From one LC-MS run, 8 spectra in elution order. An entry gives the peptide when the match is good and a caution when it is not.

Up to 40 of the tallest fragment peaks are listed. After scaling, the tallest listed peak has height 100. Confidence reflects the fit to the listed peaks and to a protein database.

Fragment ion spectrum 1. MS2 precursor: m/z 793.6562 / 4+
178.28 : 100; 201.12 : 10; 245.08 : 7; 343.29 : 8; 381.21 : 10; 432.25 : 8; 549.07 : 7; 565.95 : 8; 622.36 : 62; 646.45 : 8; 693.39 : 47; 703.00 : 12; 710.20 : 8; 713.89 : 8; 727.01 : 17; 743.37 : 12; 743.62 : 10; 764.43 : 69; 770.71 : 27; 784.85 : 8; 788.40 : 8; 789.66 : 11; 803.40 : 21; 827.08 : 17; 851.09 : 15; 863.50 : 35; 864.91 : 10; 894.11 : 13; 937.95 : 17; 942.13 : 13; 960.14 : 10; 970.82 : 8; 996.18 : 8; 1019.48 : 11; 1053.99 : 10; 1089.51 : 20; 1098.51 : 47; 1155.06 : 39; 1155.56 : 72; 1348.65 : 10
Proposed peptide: FKESGITPDFTAGHSLGEYSALVAAGALSFK
Assignment confidence: 90%
Could also be: none found
PTMs: none
Calculated mass: 3170.5924 Da
Backbone bonds with an ion: 9 of 30
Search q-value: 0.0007
From protein: Malonyl CoA-acyl carrier protein transacylase (fabD, P71019)
Neutral mass: 3170.596 Da
Fragment ions: int(SL) (201.12); y3 (381.21); y9 2+ (432.25); y6 (622.36); y7 (693.39); y8 (764.43); b23 3+ (803.40); b24 3+ (827.08); y9 (863.50); b17-NH3 2+ (864.91); b18 2+ (937.95); b29 3+ (960.14); b19 2+ (1019.48); b20-H2O 2+ (1053.99); b21-H2O 2+ (1089.51); b21 2+ (1098.51); b22 2+ (1155.06); b22 2+ M+1 (1155.56)

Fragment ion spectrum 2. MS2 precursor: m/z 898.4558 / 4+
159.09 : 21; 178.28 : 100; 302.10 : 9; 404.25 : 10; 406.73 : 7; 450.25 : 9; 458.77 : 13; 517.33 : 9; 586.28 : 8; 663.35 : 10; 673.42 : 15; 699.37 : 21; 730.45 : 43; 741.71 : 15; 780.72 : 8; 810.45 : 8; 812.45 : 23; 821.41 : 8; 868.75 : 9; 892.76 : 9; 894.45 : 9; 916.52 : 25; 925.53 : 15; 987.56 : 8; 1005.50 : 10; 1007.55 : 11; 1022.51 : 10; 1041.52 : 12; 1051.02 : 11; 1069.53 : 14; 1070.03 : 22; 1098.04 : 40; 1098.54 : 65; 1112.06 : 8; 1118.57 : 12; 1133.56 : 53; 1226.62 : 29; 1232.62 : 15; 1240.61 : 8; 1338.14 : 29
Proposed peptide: KDENVLLIGEDVAGGAAVDHLQDDEAWGGVLGVTK
Assignment confidence: 90%
Could also be: none found
PTMs: none
Calculated mass: 3589.7900 Da
Backbone bonds with an ion: 16 of 34
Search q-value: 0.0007
From protein: Acetoin:2,6-dichlorophenolindophenol oxidoreductase subunit beta (acoB, O34591)
Neutral mass: 3589.794 Da
Fragment ions: imm(W) (159.09); int(GED) (302.10); y4 (404.25); b7 2+ (406.73); y9-NH3 2+ (450.25); y9 2+ (458.77); y5 (517.33); b5 (586.28); b12 2+ (663.35); y7 (673.42); b6 (699.37); y8 (730.45); b7 (812.45); b25 3+ (868.75); y9 (916.52); b8 (925.53); y10 (987.56); y19 2+ (1005.50); y21 2+ (1069.53); y21 2+ M+1 (1070.03); y22 2+ (1098.04); y22 2+ M+1 (1098.54); y23 2+ (1133.56); b11 (1226.62); y25 2+ (1240.61); b26 2+ (1338.14)

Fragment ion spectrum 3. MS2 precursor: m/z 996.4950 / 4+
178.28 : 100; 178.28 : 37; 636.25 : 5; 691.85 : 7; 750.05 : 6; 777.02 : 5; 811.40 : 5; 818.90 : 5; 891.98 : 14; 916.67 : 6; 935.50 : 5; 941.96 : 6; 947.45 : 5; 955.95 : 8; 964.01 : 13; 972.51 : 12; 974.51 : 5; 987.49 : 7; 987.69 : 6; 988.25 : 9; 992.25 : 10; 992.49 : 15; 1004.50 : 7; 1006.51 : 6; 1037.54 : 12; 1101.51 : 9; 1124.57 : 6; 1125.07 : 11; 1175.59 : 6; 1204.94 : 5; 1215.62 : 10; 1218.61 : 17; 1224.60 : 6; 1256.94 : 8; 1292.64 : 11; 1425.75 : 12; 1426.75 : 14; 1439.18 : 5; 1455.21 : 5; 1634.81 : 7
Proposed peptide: LAGTERGVTSPETTFSTC[+71.0371]FGSPFLPLPAHVYAEMLGK
Assignment confidence: 90%
Could also be: none found
From protein: Phosphoenolpyruvate carboxykinase (ATP) (pckA, P54418)
Neutral mass: 3981.951 Da
Fragment ions: b14-H2O 2+ (691.85); y20 3+ (750.05); y7 (811.40); y16 2+ (891.98); y17 2+ (935.50); y18 2+ (964.01); b10 (972.51); prec-NH3 4+ (992.25); prec-NH3 4+ M+1 (992.49); y27 3+ (1004.50); y19 2+ (1037.54); y20 2+ (1124.57); y20 2+ M+1 (1125.07); y11 (1215.62); y22 2+ (1218.61); y13 (1425.75); y13 M+1 (1426.75); b16 (1634.81)

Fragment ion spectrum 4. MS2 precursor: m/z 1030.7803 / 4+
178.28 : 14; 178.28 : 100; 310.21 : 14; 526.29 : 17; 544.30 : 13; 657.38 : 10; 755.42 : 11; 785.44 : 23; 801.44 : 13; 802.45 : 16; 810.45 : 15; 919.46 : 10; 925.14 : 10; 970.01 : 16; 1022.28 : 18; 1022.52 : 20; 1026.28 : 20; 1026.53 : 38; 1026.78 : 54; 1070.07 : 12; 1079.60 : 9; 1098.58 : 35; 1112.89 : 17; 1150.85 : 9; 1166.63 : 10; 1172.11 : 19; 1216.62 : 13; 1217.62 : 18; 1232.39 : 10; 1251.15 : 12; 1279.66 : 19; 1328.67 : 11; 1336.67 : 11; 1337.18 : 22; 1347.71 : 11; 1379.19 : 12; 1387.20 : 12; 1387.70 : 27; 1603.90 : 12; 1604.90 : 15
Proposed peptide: LTLSELQGGSFTITNGGTFGSLM[Oxidation]STPILNSPQVGILGMHK
Assignment confidence: 90%
Could also be: none found
PTMs: oxidation on M23
Calculated mass: 4119.1021 Da
Backbone bonds with an ion: 15 of 39
From protein: Dihydrolipoyllysine-residue succinyltransferase component of 2-oxoglutarate dehydrogenase complex (odhB, P16263)
Neutral mass: 4119.092 Da
Fragment ions: b3-H2O (310.21); b5-H2O (526.29); b5 (544.30); b6 (657.38); y7 (755.42); b7 (785.44); y15 2+ (802.45); y27 3+ (925.14); y18 2+ (970.01); prec-H2O 4+ (1026.28); prec-NH3 4+ (1026.53); prec-NH3 4+ M+1 (1026.78); y20 2+ (1070.07); y10 (1079.60); y21 2+ (1098.58); y11 (1166.63); y22 2+ (1172.11); b12-H2O (1216.62); b12-H2O M+1 (1217.62); y24 2+ (1251.15); y25 2+ (1279.66); y26 2+ (1336.67); y26 2+ M+1 (1337.18); b13 (1347.71); y27 2+ (1387.20); y27 2+ M+1 (1387.70); y15 (1603.90); y15 M+1 (1604.90)

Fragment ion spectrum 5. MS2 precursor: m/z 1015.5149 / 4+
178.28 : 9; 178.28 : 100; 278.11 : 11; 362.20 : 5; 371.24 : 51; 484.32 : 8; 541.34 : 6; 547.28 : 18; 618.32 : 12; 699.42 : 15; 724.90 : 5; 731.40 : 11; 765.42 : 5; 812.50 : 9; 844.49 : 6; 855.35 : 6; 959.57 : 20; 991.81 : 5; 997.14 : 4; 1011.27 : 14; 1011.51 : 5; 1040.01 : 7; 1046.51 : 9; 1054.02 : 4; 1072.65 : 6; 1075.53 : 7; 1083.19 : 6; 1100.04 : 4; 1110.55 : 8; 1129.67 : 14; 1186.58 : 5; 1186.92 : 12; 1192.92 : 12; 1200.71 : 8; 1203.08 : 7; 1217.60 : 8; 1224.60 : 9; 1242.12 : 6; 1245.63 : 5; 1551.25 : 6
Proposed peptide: YNFTDDVIFGTVVSGRPSEINGIETM[Oxidation]AGLFINTIPVR
Assignment confidence: 90%
Could also be: none found
PTMs: oxidation on M26
Calculated mass: 4058.0459 Da
Backbone bonds with an ion: 11 of 36
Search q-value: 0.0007
From protein: Surfactin synthase subunit 2 (srfAB, Q04747)
Neutral mass: 4058.030 Da
Fragment ions: b2 (278.11); y3 (371.24); y4 (484.32); y6 (699.42); y13 2+ (724.90); y7 (812.50); b7 (855.35); y8 (959.57); prec-NH3 4+ (1011.27); prec-NH3 4+ M+1 (1011.51); y9 (1072.65); y10 (1129.67); y11 (1200.71)

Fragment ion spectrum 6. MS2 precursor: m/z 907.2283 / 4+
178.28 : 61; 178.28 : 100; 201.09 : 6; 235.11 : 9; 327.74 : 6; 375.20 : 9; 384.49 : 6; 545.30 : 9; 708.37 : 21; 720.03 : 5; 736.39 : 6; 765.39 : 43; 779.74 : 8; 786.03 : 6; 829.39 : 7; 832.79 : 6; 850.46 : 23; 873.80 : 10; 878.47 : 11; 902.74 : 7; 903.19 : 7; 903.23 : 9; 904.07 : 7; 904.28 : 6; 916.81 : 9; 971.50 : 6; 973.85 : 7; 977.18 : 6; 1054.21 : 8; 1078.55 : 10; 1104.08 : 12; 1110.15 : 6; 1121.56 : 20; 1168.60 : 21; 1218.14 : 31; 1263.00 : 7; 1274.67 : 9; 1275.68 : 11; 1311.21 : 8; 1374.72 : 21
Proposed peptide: GINEIEKPNELLDLTEREIEVLAELGYGLNNK
Assignment confidence: 90%
Could also be: none found
PTMs: none
Calculated mass: 3624.8887 Da
Backbone bonds with an ion: 10 of 31
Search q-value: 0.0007
From protein: Transcriptional regulatory protein LnrK (lnrK, P94439)
Neutral mass: 3624.884 Da
Fragment ions: y3 (375.20); y5 (545.30); y6 (708.37); b19 3+ (736.39); y7 (765.39); b23 3+ (873.80); y8 (878.47); b24 3+ (916.81); y10 (1078.55); b19 2+ (1104.08); b20 2+ (1168.60); b21 2+ (1218.14); b22 2+ (1274.67); b24 2+ (1374.72)

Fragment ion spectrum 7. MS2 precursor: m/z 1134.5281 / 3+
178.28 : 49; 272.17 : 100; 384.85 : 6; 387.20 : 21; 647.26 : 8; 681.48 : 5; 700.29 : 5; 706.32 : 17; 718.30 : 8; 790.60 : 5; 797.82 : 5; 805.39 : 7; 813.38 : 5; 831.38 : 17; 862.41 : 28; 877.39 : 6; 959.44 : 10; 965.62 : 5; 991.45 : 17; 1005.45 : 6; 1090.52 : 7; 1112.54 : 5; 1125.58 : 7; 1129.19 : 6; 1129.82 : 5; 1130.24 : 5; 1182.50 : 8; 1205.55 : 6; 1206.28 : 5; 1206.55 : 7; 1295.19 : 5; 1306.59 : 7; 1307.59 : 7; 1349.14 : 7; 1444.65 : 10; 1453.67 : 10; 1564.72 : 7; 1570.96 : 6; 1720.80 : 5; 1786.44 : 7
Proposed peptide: GGSDTSAAALGAAVDAEYIDIFTDVEGVM[Oxidation]TADPR
Assignment confidence: 90%
Could also be: none found
PTMs: oxidation on M29
Calculated mass: 3400.5617 Da
Backbone bonds with an ion: 16 of 33
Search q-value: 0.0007
From protein: Aspartokinase 1 (dapG, Q04795)
Neutral mass: 3400.562 Da
Fragment ions: y2 (272.17); y3 (387.20); b8 (647.26); b9-H2O (700.29); y6 (706.32); b9 (718.30); y7 (805.39); b10-H2O (813.38); b10 (831.38); y8 (862.41); b12 (959.44); y9 (991.45); y10 (1090.52); y11 (1205.55); y11 M+1 (1206.55); y12 (1306.59); y12 M+1 (1307.59); b17 (1444.65); y13 (1453.67); b19 (1720.80)

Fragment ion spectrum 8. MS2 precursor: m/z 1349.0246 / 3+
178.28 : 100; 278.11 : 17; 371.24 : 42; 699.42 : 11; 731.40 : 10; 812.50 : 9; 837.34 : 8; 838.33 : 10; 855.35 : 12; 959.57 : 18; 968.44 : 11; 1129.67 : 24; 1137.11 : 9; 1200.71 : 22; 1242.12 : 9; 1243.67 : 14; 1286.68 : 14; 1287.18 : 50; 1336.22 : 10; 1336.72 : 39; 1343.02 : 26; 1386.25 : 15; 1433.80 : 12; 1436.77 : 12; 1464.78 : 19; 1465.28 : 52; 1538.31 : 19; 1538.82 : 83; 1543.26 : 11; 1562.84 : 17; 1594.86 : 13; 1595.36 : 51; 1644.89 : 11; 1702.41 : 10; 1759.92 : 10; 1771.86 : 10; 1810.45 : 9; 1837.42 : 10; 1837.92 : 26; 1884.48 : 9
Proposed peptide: YNFTDDVVFGTVVSGRPSEINGIETM[Oxidation]AGLFINTIPVR
Assignment confidence: 60%
Could also be: something else (40%)
Neutral mass: 4044.052 Da
Fragment ions: b2 (278.11); y3 (371.24); y6 (699.42); y7 (812.50); b7-H2O (837.34); b7-NH3 (838.33); b7 (855.35); y8 (959.57); y10 (1129.67); y11 (1200.71); prec-H2O 3+ (1343.02); b34 2+ (1837.92); y35 2+ (1884.48)

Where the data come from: Taxon: Bacillus subtilis subsp. subtilis str. 168. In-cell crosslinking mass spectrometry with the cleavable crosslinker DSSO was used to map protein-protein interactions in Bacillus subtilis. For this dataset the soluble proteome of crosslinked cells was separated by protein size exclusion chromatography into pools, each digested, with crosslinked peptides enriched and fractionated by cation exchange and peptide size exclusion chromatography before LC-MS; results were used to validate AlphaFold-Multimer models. Experimental condition: strain: 168; material: cells, soluble proteome; treatment: in-cell crosslinking with DSSO; extract: crosslinked peptides enriched by cation exchange and size exclusion chromatography. Protease for the digest: trypsin. For these measurements the instrument was Orbitrap Fusion Lumos.